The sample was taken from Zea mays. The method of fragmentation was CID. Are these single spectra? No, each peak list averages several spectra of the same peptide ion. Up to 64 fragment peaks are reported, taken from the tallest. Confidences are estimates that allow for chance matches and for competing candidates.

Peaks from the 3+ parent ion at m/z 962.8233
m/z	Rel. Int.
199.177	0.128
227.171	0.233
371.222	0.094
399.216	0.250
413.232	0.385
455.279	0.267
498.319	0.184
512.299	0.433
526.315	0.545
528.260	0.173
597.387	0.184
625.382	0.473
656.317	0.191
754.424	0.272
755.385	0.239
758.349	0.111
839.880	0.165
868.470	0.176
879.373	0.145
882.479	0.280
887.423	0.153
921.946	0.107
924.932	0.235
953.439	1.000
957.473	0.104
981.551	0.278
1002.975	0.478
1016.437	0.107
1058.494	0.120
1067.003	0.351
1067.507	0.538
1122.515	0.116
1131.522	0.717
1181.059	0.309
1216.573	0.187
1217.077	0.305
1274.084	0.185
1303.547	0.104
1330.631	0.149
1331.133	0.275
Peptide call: IILDAVEQVGGIYLVTADHGNAEDM[+15.9949]VK (almost certain, 99%)
PTMs: oxidation on M25 | Elemental formula: C126H204N32O43S | Calculated mass: 2885.4481 Da | Bond coverage: 14 of 26 | Source protein: 2,3-bisphosphoglycerate-independent phosphoglycerate mutase (P30792) | Organism: Zea mays
Identified fragments: 879.373 is y8 | 1016.437 is y9 | 1303.547 is y12 | 758.349 is y14 2+ | 839.880 is y15 2+ | 924.932 is y17 2+ | 953.439 is y18 2+ | 1002.975 is y19 2+ | 1067.003 is y20 2+ | 1131.522 is y21 2+ | 1181.059 is y22 2+ | 1216.573 is y23 2+ | 1274.084 is y24 2+ | 1330.631 is y25 2+ | 227.171 is b2 | 455.279 is b4 | 526.315 is b5 | 625.382 is b6 | 754.424 is b7 | 882.479 is b8 | 981.551 is b9 | 887.423 is y16-H2O 2+ | 1058.494 is y20-NH3 2+ | 1122.515 is y21-H2O 2+ | 199.177 is a2 | 498.319 is a5 | 597.387 is a6 | 399.216 is int(LDAV) | 413.232 is int(ILDA) | 1067.507 is y20 2+ M+1 | 1217.077 is y23 2+ M+1 | 1331.133 is y25 2+ M+1